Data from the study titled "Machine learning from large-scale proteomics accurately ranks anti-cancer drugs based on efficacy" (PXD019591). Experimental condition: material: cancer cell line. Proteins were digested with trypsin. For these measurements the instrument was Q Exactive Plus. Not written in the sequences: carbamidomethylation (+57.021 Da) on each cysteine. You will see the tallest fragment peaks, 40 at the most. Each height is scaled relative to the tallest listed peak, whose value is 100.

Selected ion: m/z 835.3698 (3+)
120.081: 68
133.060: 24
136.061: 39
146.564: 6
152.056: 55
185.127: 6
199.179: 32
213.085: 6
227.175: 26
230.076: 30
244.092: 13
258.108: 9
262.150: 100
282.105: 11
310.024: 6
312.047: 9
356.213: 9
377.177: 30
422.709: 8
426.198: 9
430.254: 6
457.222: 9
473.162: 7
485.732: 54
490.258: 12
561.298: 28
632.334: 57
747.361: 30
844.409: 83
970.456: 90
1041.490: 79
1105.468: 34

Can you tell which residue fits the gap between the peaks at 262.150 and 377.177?
The observed gap, 115.027, agrees with the residue mass of aspartate (D), 115.027.

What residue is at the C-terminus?
R = arginine.

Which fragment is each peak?
262.150  y(2) +SR
377.177  y(3) +D
490.258  y(4) +I
561.298  y(5) +A
632.334  y(6) +A
844.409  y(8) +PD
422.709  y(8)^2+
227.175  b(2) +IL
356.213  b(3) +E
747.361  b(6) +YNN
1105.468  b(9) +END
457.222  y(9)-H3PO4^2+
970.456  y(10)-H3PO4
485.732  y(10)-H3PO4^2+
1041.490  y(11)-H3PO4
199.179  a(2)
185.127  internal LA
213.085  internal PD
230.076  internal ND
244.092  internal NE
258.108  internal DAA
473.162  internal NEND
120.081  F immonium

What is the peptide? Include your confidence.
ILEYNNENDFLAGS[Phospho]PDAAIDSR
Match confidence: 0.99